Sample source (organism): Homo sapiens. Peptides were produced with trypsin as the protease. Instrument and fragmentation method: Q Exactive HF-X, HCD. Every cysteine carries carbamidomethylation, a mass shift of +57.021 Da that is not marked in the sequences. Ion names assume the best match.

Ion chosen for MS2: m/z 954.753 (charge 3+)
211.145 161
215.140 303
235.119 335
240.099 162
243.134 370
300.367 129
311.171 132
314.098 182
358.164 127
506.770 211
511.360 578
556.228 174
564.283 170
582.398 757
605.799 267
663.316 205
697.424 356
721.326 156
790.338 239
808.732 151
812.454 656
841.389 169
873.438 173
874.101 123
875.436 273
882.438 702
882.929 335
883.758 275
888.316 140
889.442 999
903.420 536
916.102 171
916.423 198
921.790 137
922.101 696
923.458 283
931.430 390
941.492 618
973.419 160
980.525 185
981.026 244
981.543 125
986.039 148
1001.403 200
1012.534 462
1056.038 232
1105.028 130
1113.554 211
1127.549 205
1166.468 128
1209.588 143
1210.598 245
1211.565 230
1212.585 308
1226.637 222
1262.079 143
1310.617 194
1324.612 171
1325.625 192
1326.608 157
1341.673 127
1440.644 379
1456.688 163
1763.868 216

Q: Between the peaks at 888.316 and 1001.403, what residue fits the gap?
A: The gap comes to 113.087. The residue that fits is leucine or isoleucine (L/I), residue mass 113.084.

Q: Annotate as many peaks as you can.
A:
511.360 → y4
582.398 → y5
697.424 → y6
812.454 → y7
941.492 → y8
1012.534 → y9
506.770 → y9^2+
564.283 → y10^2+
931.430 → y16^2+
1105.028 → y19^2+
243.134 → b2
358.164 → b3
888.316 → b7
1001.403 → b8
1324.612 → b11
1210.598 → y11-98
605.799 → y11-98^2+
1325.625 → y12-98
663.316 → y12-98^2+
1440.644 → y13-98
1763.868 → y16-98
882.438 → y16-98^2+
1056.038 → y19-98^2+
556.228 → b5-98
790.338 → b7-98
903.420 → b8-98
1113.554 → b10-98
1226.637 → b11-98
1341.673 → b12-98
1456.688 → b13-98
215.140 → a2
922.101 → precursor-98^3+
211.145 → internal-IP
235.119 → internal-PH

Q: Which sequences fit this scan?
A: IEDS[+79.9663]EPHIPLIDDT[+79.9663]DAEDDAPTK[+4.0251]R[+6.0201] (prob. 99%)